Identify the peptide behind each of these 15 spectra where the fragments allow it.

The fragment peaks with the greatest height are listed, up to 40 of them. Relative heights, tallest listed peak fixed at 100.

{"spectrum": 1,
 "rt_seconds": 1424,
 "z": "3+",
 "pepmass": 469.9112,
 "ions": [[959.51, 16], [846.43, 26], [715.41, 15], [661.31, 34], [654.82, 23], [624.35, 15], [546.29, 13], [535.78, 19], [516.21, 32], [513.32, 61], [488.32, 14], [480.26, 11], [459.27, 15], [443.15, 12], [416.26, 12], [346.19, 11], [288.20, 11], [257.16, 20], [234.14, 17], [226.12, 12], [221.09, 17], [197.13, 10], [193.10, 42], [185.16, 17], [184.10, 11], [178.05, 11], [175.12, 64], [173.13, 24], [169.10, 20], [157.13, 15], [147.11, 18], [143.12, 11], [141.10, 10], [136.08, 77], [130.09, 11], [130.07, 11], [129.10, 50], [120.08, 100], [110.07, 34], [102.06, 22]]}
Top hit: VGYELK(cam)DEIER
ID confidence: moderate, 75%
Peak annotations: 175.12: y1 | 546.29: y4 | 661.31: y5 | 846.43: y6 | 959.51: y7 | 480.26: y7++ | 654.82: y10++ | 535.78: y8-H2O++ | 129.10: a2 | 102.06: immonium E | 136.08: immonium Y

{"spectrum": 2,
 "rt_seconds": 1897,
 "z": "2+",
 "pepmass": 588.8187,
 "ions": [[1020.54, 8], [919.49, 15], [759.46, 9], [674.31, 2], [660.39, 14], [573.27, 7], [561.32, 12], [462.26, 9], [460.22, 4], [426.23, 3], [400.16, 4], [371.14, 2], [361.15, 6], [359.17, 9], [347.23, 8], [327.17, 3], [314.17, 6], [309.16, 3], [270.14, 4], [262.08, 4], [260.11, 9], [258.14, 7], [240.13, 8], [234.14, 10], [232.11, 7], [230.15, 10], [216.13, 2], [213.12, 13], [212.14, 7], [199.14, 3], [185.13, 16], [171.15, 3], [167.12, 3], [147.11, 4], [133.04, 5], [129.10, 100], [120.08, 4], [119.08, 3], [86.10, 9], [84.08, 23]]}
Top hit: (cam)-VTC(cam)VVVDISK
ID confidence: strong, 85%
PTMs: carbamidomethylation on the N-terminus and carbamidomethylation on C3 | Chemical formula: C50H89N13O17S | Error: +0.7 ppm | Cleavages seen: 9 of 9 | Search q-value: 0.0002 | Order not shown by the fragments: none
Peak annotations: 147.11: y1 | 234.14: y2 | 347.23: y3 | 462.26: y4 | 561.32: y5 | 660.39: y6 | 759.46: y7 | 919.49: y8 | 1020.54: y9 | 258.14: b2 | 216.13: y2-H2O | 240.13: b2-H2O | 400.16: b3-H2O | 129.10: a1 | 230.15: a2 | 171.15: internal-VV-CO | 199.14: internal-VV | 232.11: internal-C(cam)V-CO | 260.11: internal-C(cam)V | 262.08: internal-TC(cam) | 314.17: internal-VVD | 359.17: internal-C(cam)VV | 361.15: internal-TC(cam)V | 460.22: internal-TC(cam)VV | 84.08: immonium K-NH3 | 86.10: immonium L/I | 133.04: immonium C(cam)

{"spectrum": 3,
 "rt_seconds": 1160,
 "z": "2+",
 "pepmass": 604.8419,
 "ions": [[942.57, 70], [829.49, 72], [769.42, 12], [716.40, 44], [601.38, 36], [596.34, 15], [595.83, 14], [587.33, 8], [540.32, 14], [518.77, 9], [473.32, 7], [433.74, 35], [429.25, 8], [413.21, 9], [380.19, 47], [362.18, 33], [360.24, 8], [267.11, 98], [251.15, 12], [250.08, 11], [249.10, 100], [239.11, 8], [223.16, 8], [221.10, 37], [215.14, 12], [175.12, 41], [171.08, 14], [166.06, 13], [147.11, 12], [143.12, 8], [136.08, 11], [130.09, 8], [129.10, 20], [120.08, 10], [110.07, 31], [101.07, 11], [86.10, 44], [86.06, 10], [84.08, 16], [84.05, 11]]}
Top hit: EHLLDQLK(cam)R
ID confidence: strong, 90%
PTMs: carbamidomethylation on K8 | Chemical formula: C52H89N17O16 | Error: +1.6 ppm | Cleavages seen: 8 of 8 | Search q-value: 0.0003 | Protein: Kinesin-like protein KIF11 (KIF11, P52732) | Protein's organism: Homo sapiens | Order not shown by the fragments: none
Peak annotations: 175.12: y1 | 360.24: y2 | 473.32: y3 | 601.38: y4 | 716.40: y5 | 829.49: y6 | 942.57: y7 | 540.32: y8++ | 267.11: b2 | 380.19: b3 | 249.10: b2-H2O | 362.18: b3-H2O | 239.11: a2 | 595.83: parent-H2O++ | 223.16: internal-HL-CO | 251.15: internal-HL | 84.05: immonium E-H2O | 86.10: immonium L/I | 101.07: immonium Q | 110.07: immonium H | 596.34: parent-H2O++ 13C

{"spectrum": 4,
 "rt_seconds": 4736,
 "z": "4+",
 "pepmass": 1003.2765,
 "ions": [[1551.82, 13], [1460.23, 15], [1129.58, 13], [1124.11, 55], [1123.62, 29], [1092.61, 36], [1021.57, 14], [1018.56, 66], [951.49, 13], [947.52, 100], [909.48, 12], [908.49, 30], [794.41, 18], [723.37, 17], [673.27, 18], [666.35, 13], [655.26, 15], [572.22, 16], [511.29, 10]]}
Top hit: (cam)-LKPYVSYLAPESEETPLTAAQLFSEAVAPAIEKDFK
ID confidence: very weak, 15%
Not ruled out: LK(cam)PYVSYLAPESEETPLTAAQLFSEAVAPAIEKDFK, very weak, 15%
Localization is not certain.
Peak annotations (first sequence): 666.35: y5 | 947.52: y8 | 1018.56: y9 | 1551.82: y14 | 1123.62: y21++ | 908.49: b7 | 1021.57: b8 | 511.29: b8++ | 1092.61: b9 | 673.27: internal-PESEET | 723.37: internal-PYVSYL

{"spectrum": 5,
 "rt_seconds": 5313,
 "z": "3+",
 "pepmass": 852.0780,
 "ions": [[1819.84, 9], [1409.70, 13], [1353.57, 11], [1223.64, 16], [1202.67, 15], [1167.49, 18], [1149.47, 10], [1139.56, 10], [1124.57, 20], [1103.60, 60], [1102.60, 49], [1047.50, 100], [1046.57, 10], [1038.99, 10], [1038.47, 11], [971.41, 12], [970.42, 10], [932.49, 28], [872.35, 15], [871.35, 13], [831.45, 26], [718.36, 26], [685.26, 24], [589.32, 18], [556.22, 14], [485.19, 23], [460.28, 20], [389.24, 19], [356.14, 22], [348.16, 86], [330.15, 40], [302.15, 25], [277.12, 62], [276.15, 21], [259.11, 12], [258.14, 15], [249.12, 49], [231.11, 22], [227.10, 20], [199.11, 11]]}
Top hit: EFAIPEEEAEWVGLTLEEAIEK with a sodium ion in place of a proton (+21.982 Da); the site is not settled
ID confidence: strong, 90%
Protein: Large ribosomal subunit protein bL28m (MRPL28, Q13084) | Protein's organism: Homo sapiens
Peak annotations: 276.15: y2 | 389.24: y3 | 460.28: y4 | 589.32: y5 | 718.36: y6 | 831.45: y7 | 932.49: y8 | 1102.60: y10 | 1047.50: y18++ | 1139.56: y20++ | 277.12: b2 | 348.16: b3 | 1167.49: b10 | 1353.57: b11 | 258.14: y2-H2O | 1038.99: y18-NH3++ | 259.11: b2-H2O | 330.15: b3-H2O | 1149.47: b10-H2O | 249.12: a2 | 199.11: internal-PE-CO | 227.10: internal-PE | 356.14: internal-PEE | 485.19: internal-PEEE | 556.22: internal-PEEEA | 1103.60: y10 13C

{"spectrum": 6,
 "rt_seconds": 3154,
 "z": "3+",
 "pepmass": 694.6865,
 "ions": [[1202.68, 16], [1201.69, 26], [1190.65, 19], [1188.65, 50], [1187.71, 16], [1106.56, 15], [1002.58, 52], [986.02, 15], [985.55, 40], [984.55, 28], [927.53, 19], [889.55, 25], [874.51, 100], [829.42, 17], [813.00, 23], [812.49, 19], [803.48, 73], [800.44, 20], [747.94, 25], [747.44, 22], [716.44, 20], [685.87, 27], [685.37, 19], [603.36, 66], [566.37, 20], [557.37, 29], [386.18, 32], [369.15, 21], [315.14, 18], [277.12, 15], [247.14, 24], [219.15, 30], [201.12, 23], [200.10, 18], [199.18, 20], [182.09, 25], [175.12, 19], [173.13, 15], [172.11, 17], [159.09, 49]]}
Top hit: DGIDDESYGQIFK(cam)PIISK
ID confidence: weak, 40%
Not ruled out: WAGAASSGELSFSLRTNATR, very weak, 5%
The fragments do not clearly separate these candidates.
Peak annotations (first sequence): 557.37: y5 | 889.55: y7 | 1187.71: y10

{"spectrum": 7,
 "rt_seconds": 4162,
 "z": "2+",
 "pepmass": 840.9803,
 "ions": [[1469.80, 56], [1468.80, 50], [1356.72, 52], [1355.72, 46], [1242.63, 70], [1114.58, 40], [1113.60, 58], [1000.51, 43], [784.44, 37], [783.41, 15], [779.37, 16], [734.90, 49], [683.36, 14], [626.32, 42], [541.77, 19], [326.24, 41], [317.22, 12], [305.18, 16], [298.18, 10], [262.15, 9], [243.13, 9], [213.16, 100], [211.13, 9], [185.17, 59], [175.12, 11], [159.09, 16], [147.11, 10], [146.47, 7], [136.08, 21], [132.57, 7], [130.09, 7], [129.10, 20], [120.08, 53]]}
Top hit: none found

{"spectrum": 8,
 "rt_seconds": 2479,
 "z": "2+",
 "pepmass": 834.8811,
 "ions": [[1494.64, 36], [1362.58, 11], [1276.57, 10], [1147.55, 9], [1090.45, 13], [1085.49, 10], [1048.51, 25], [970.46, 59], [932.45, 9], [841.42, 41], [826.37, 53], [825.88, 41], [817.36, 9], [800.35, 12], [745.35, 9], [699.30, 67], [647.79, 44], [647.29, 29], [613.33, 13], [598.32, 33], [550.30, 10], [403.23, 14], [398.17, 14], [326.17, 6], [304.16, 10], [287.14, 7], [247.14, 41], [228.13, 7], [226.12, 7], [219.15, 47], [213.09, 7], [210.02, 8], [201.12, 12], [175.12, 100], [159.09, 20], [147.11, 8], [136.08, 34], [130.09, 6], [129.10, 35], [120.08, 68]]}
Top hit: FVESVDEYQFVER + a sodium ion in place of a proton (+21.982 Da) (site open)
ID confidence: strong, 90%
Protein: Large ribosomal subunit protein mL49 (MRPL49, Q13405) | Protein's organism: Homo sapiens
Peak annotations: 175.12: y1 | 304.16: y2 | 403.23: y3 | 550.30: y4 | 841.42: y6 | 970.46: y7 | 1085.49: y8 | 247.14: b2 | 398.17: b3 | 699.30: b6 | 1494.64: b12 | 287.14: y2-NH3 | 219.15: a2 | 825.88: parent-H2O++ | 826.37: parent-NH3++ | 120.08: immonium F | 136.08: immonium Y

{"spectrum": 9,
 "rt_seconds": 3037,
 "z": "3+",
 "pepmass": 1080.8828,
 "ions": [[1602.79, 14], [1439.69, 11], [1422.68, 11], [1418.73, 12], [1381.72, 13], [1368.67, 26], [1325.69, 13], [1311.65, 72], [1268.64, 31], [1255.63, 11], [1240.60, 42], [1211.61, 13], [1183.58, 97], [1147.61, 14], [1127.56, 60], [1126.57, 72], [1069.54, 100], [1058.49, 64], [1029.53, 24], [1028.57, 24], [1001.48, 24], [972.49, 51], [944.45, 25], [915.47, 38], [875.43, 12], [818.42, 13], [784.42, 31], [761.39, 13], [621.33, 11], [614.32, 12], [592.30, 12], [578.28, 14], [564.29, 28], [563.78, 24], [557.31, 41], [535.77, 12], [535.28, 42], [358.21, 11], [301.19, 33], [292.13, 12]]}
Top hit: (cam)-KELEQVC(cam)NPIISGLYQGAGGPGPGGFGAQGPK
ID confidence: very weak, 30%
Not ruled out: K(cam)ELEQVC(cam)NPIISGLYQGAGGPGPGGFGAQGPK, very weak, 20%; KE(cam)LEQVC(cam)NPIISGLYQGAGGPGPGGFGAQGPK, very weak, 10%; KELE(cam)QVC(cam)NPIISGLYQGAGGPGPGGFGAQGPK, very weak, 10%
Localization is not certain.
Peak annotations (first sequence): 301.19: y3 | 557.31: y6 | 761.39: y8 | 818.42: y9 | 915.47: y10 | 972.49: y11 | 1069.54: y12 | 535.28: y12++ | 1126.57: y13 | 563.78: y13++ | 1183.58: y14 | 592.30: y14++ | 1311.65: y16 | 1439.69: y17 | 1602.79: y18 | 784.42: b6 | 944.45: b7 | 1058.49: b8 | 578.28: b9++ | 1268.64: b10 | 1381.72: b11 | 1029.53: b18++ | 1240.60: b24++ | 1422.68: y17-NH3 | 292.13: internal-YQ | 564.29: y13++ 13C

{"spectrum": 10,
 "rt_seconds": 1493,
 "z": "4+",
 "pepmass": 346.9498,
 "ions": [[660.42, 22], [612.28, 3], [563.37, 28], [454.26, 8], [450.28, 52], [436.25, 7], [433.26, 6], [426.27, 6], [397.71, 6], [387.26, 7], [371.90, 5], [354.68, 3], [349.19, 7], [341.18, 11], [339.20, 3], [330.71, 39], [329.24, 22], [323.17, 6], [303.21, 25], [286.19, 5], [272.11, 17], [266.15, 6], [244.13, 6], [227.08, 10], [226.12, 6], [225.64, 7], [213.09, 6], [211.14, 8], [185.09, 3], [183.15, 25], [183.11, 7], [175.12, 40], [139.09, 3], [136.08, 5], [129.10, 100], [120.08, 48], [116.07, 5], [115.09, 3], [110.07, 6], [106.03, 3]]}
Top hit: C(pyrocam)KPDKLPLFKR
ID confidence: moderate, 70%
Peak annotations: 175.12: y1 | 303.21: y2 | 450.28: y3 | 225.64: y3++ | 563.37: y4 | 660.42: y5 | 330.71: y5++ | 387.26: y6++ | 371.90: y9+++ | 272.11: b2 | 612.28: b5 | 286.19: y2-NH3 | 433.26: y3-NH3 | 183.15: internal-LP-CO | 185.09: internal-PD-CO | 211.14: internal-LP | 213.09: internal-PD | 244.13: internal-DK | 341.18: internal-KPD | 454.26: internal-PDKL | 120.08: immonium F

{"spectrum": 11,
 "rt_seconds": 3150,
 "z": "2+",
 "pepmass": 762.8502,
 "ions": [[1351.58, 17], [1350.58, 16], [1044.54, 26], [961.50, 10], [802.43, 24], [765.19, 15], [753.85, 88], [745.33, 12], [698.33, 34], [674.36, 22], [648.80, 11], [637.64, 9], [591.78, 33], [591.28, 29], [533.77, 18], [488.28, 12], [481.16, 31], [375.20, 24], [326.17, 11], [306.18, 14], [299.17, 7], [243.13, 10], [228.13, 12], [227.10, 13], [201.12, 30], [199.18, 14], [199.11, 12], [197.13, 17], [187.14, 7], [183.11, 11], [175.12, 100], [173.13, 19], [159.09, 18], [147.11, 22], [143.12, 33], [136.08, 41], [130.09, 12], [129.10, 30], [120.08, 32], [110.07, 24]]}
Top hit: EVDDLEQWIAER and a sodium ion in place of a proton (+21.982 Da), position not fixed by the fragments
ID confidence: strong, 90%
Protein: Spectrin beta chain, non-erythrocytic 1 (SPTBN1, Q01082) | Protein's organism: Homo sapiens
Peak annotations: 175.12: y1 | 375.20: y3 | 488.28: y4 | 674.36: y5 | 802.43: y6 | 1044.54: y8 | 648.80: y10++ | 698.33: y11++ | 481.16: b4 | 1350.58: b11 | 201.12: a2 | 753.85: parent-H2O++ | 243.13: internal-LE | 159.09: immonium W | 1351.58: b11 13C

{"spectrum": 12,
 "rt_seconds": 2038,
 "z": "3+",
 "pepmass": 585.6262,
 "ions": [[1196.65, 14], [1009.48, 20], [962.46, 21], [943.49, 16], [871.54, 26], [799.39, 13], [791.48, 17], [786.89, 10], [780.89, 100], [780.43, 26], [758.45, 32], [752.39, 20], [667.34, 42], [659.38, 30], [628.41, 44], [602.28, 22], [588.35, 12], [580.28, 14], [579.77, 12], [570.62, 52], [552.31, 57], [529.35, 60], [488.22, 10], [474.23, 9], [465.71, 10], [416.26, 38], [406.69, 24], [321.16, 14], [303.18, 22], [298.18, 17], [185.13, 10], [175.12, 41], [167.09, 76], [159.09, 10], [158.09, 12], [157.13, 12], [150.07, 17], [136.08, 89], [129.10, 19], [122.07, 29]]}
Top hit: H(cam)GFRQEYLDTLYR
ID confidence: weak, 60%
Not ruled out: (cam)-HGFRQEYLDTLYR, very weak, 30%
Localization is not certain.
Protein: Eukaryotic translation initiation factor 3 subunit E (EIF3E, P60228) | Protein's organism: Homo sapiens
Peak annotations (first sequence): 175.12: y1 | 552.31: y4 | 667.34: y5 | 780.43: y6 | 943.49: y7 | 752.39: y11++ | 780.89: y12++ | 406.69: b6++ | 488.22: b7++ | 602.28: b9++ | 158.09: y1-NH3 | 321.16: y2-NH3 | 167.09: a1 | 136.08: immonium Y

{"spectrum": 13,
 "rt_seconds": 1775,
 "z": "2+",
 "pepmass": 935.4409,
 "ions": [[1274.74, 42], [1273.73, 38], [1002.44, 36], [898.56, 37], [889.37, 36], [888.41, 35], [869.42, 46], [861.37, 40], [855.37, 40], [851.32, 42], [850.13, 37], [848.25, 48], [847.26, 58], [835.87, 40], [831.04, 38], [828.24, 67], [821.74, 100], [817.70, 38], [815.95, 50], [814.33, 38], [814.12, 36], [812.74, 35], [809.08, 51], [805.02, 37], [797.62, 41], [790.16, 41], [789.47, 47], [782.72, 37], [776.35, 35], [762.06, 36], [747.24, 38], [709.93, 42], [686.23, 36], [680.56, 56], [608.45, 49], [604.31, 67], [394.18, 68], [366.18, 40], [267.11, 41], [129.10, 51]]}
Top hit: SLNYC(cam)GH(cam)IYTPISC(cam)K
ID confidence: very weak, 25%
Not ruled out: (cam)-SLNYC(cam)GHIYTPISC(cam)K, very weak, 10%
Localization is not certain.
Peak annotations (first sequence): 394.18: y3 | 604.31: y5 | 889.37: b7 | 1002.44: b8 | 129.10: y1-H2O | 861.37: a7

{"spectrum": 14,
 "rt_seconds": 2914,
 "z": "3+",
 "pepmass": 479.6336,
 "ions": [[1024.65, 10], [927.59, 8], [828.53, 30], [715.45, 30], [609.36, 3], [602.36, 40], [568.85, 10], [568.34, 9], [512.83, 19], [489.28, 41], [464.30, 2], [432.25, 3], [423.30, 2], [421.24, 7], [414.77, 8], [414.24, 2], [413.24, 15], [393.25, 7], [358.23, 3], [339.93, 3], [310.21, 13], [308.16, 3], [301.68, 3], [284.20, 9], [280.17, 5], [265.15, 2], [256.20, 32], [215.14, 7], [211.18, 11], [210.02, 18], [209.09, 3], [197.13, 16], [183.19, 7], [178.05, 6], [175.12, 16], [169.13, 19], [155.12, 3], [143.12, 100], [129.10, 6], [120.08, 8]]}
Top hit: (cam)-LLEPVLLLGKER
ID confidence: moderate, 70%
Peak annotations: 175.12: y1 | 432.25: y3 | 489.28: y4 | 602.36: y5 | 301.68: y5++ | 715.45: y6 | 358.23: y6++ | 828.53: y7 | 414.77: y7++ | 927.59: y8 | 464.30: y8++ | 1024.65: y9 | 512.83: y9++ | 284.20: b2 | 413.24: b3 | 609.36: b5 | 568.34: y10-H2O++ | 143.12: a1 | 256.20: a2 | 169.13: internal-PV-CO | 197.13: internal-PV | 310.21: internal-PVL | 423.30: internal-PVLL | 568.85: y10-H2O++ 13C

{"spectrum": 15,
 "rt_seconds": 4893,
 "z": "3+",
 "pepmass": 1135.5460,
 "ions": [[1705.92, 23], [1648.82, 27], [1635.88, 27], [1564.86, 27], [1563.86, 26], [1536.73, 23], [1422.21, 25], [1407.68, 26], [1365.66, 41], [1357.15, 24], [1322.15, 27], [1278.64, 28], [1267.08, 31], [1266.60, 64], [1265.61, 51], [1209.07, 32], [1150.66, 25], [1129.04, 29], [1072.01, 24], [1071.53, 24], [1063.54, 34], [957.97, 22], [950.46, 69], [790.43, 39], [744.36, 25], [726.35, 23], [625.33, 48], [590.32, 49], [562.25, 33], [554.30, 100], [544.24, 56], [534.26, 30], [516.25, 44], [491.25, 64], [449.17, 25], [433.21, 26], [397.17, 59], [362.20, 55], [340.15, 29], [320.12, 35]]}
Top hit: ELDGFLSILC(cam)N(deam)NLHELQENTIC(cam)SLVESQK
ID confidence: moderate, 80%
Not ruled out: ELDGFLSILC(cam)NN(deam)LHELQENTIC(cam)SLVESQK, very weak, 20%
Localization is not certain.
Protein: Kinesin-like protein KIF11 (KIF11, P52732) | Protein's organism: Homo sapiens
Peak annotations (first sequence): 362.20: y3 | 491.25: y4 | 590.32: y5 | 790.43: y7 | 950.46: y8 | 1063.54: y9 | 1278.64: y11 | 1407.68: y12 | 1648.82: y14 | 957.97: y16++ | 1071.53: y18++ | 1129.04: y19++ | 1209.07: y20++ | 1265.61: y21++ | 1322.15: y22++ | 1365.66: y23++ | 1422.21: y24++ | 562.25: b5 | 1357.15: y23-NH3++ | 340.15: b3-H2O | 397.17: b4-H2O | 544.24: b5-H2O | 744.36: b7-H2O | 534.26: a5 | 320.12: internal-DGF | 433.21: internal-LDGF

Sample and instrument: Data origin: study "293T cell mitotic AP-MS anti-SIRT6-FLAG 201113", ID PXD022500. Organism: Homo sapiens. Conditions of this sample: strain: HEK293T; material: cells; treatment: paclitaxel (mitotic arrest); time: mitosis; medium: DMEM with 10% fetal bovine serum; extract: anti-FLAG immunoprecipitation, in-gel digest. Proteolysis was carried out with trypsin. Spectra were recorded on Q Exactive HF using HCD fragmentation.